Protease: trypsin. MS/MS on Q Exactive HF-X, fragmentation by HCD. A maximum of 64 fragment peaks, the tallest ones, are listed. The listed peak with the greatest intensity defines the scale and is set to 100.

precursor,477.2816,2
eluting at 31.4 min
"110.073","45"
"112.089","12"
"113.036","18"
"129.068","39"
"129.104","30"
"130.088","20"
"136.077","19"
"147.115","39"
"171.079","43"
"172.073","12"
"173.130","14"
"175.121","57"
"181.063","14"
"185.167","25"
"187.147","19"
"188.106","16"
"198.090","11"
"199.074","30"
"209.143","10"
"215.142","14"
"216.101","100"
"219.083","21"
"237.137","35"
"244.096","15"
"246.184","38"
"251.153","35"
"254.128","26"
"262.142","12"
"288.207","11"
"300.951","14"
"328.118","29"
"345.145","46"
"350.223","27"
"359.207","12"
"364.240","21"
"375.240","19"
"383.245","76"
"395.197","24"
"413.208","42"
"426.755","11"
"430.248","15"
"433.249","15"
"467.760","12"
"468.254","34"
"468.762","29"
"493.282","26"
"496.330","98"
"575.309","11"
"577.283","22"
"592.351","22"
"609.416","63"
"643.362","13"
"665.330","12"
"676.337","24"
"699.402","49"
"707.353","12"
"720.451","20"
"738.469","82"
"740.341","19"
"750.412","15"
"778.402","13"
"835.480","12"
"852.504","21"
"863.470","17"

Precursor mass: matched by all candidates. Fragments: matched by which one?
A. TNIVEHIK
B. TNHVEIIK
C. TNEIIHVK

C
b and y ions that find a matching peak: 4 for A, 4 for B and 9 for C.

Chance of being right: 99%
Identified fragments: 147.115 is y1 | 246.184 is y2 | 383.245 is y3 | 496.330 is y4 | 609.416 is y5 | 852.504 is y7 | 426.755 is y7^2 | 216.101 is b2 | 345.145 is b3 | 129.104 is y1-H2O | 130.088 is y1-NH3 | 720.451 is y6-H2O | 835.480 is y7-NH3 | 198.090 is b2-H2O | 199.074 is b2-NH3 | 328.118 is b3-NH3 | 188.106 is a2 | 468.762 is precursor-NH3^2 | 209.143 is internal HV-CO | 237.137 is internal HV | 244.096 is internal NE | 251.153 is internal IH | 350.223 is internal IHV | 364.240 is internal IIH | 493.282 is internal EIIH | 110.073 is imm H